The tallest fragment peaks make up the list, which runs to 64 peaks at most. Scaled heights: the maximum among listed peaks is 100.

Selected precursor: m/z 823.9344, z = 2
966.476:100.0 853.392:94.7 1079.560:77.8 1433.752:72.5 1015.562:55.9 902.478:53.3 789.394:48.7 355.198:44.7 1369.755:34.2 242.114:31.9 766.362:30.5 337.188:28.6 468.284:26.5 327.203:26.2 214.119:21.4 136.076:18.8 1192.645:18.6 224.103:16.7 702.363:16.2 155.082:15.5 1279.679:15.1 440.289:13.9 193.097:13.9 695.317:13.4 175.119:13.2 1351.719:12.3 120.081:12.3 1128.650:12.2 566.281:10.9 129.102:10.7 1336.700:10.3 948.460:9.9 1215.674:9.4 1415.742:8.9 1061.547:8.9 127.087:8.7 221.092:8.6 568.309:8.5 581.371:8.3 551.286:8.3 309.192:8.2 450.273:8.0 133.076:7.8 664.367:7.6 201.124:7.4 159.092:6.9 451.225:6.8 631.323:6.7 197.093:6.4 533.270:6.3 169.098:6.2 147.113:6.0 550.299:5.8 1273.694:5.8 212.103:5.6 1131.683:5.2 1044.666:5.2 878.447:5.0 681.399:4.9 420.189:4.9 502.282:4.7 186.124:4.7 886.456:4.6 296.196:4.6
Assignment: VNPGSIILSAEMM[Oxidation]LR
Estimated probability: 55%
Lower-ranked matches: VNPGSIILSAEM[Oxidation]MLR (confidence 45%)
Too few site-determining ions to place the modification firmly.
Assignments, assuming the first:
* 127.087 = internal-PG-CO
* 155.082 = internal-PG
* 175.119 = y_1
* 186.124 = a_2
* 197.093 = b_2-NH3
* 201.124 = internal-SI
* 212.103 = internal-NP
* 214.119 = b_2
* 224.103 = internal-PGS-H2O
* 242.114 = internal-PGS
* 355.198 = internal-PGSI
* 468.284 = internal-PGSII
* 502.282 = y_4-CH4SO
* 550.299 = b_6-H2O
* 551.286 = b_6-NH3
* 566.281 = y_4
* 568.309 = b_6
* 581.371 = internal-PGSIIL
* 631.323 = y_5-CH4SO
* 664.367 = b_7-NH3
* 681.399 = b_7
* 695.317 = y_5
* 702.363 = y_6-CH4SO
* 766.362 = y_6
* 789.394 = y_7-CH4SO
* 853.392 = y_7
* 902.478 = y_8-CH4SO
* 948.460 = y_8-H2O
* 966.476 = y_8
* 1015.562 = y_9-CH4SO
* 1061.547 = y_9-H2O
* 1079.560 = y_9
* 1128.650 = y_10-CH4SO
* 1192.645 = y_10
* 1215.674 = y_11-CH4SO
* 1279.679 = y_11
* 1336.700 = y_12
* 1369.755 = y_13-CH4SO
* 1415.742 = y_13-H2O
* 1433.752 = y_13

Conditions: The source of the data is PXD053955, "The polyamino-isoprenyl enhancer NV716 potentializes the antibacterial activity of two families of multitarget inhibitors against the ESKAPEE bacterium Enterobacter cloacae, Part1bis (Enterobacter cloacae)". The biological source of the sample is Enterobacter cloacae. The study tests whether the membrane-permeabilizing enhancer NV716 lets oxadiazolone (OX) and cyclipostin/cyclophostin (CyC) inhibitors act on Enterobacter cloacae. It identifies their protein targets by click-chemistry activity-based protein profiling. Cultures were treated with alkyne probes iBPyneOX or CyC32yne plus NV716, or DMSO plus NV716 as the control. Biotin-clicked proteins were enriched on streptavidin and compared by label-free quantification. Recorded for this sample: strain: ATCC 23355; material: cell lysate; extract: streptavidin enrichment of click-labelled proteins. The protease here was trypsin. Acquisition instrument: Q Exactive Plus. Fragments with a clear isotope pattern were recalculated as singly charged ions.